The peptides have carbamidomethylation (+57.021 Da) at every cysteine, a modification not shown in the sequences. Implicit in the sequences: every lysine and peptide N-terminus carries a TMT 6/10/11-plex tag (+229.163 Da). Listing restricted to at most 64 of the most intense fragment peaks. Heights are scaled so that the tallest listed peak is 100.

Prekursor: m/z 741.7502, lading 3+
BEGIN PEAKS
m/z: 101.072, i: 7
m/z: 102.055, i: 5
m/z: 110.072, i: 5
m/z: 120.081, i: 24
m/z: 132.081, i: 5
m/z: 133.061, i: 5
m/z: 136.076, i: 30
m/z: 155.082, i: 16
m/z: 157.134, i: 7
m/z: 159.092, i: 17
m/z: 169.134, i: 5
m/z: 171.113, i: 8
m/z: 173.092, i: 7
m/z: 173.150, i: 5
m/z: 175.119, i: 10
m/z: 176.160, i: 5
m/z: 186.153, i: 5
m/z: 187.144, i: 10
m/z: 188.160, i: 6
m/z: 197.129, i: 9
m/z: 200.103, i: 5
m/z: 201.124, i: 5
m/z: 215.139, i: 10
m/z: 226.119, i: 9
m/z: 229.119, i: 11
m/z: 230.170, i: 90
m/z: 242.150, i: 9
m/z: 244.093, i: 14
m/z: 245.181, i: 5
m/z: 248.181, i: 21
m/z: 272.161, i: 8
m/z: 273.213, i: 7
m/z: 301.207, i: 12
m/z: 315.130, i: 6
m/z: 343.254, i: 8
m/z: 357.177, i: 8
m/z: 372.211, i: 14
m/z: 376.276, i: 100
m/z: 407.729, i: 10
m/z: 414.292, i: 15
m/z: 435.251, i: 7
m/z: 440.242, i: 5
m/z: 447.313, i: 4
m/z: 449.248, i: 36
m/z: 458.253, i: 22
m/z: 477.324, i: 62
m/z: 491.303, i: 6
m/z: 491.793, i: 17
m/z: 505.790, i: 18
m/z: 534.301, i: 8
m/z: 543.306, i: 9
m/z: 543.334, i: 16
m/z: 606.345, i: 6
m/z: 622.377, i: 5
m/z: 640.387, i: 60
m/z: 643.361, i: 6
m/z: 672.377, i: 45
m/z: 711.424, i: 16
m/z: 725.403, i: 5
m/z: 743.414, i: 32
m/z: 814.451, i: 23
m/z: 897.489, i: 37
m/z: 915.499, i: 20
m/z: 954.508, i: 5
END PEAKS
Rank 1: AIEEAATLGALDQAYTK
Probability correct: 99%
Runners-up: nothing close
Modifications: only the fixed ones | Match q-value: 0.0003 | Stretches of unproven order: L8-A10, D12-Q13
Identified fragments:
101.07 immonium Q
102.06 immonium E
136.08 immonium Y
155.08 internal AT-H2O
171.11 internal LG
173.09 internal AT
187.14 internal TL-CO
197.13 internal TL-H2O
200.10 internal QA
201.12 internal LD-CO
215.14 internal TL
229.12 internal LD
230.17 tag ion
242.15 internal LGA
244.09 internal DQ
272.16 internal TLG
273.21 a1
301.21 b1
315.13 internal DQA
357.18 internal LDQ
376.28 y1
414.29 b2
477.32 y2
534.30 y7++
543.33 b3
622.38 y3-H2O
640.39 y3
672.38 b4
711.42 y4
725.40 b5-H2O
743.41 b5
814.45 b6
897.49 b7-H2O
915.50 b7
954.51 y6

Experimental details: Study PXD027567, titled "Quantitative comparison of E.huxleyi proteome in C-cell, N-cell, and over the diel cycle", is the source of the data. The sample derives from Emiliania huxleyi. The protease used was trypsin. The measurements used Q Exactive HF as the mass spectrometer and HCD for fragmentation.